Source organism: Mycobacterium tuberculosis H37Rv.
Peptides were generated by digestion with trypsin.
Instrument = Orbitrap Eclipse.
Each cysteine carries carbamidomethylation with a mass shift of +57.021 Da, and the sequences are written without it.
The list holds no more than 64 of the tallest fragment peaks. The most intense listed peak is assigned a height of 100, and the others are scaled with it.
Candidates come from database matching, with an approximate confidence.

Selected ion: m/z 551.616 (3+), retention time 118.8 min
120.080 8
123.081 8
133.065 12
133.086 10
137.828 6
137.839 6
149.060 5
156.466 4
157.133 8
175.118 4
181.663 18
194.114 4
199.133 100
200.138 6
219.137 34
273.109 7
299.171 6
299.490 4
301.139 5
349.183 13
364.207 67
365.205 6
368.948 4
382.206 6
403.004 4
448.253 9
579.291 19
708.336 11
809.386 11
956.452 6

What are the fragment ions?
175.118 -> y1, 349.183 -> y3, 448.253 -> y4, 579.291 -> y5, 708.336 -> y6, 809.386 -> y7, 956.452 -> y8, 299.171 -> b3, 157.133 -> a2, 120.080 -> F immonium

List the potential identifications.
ALNIVDAFTEMVSSR
Estimated confidence: 0.99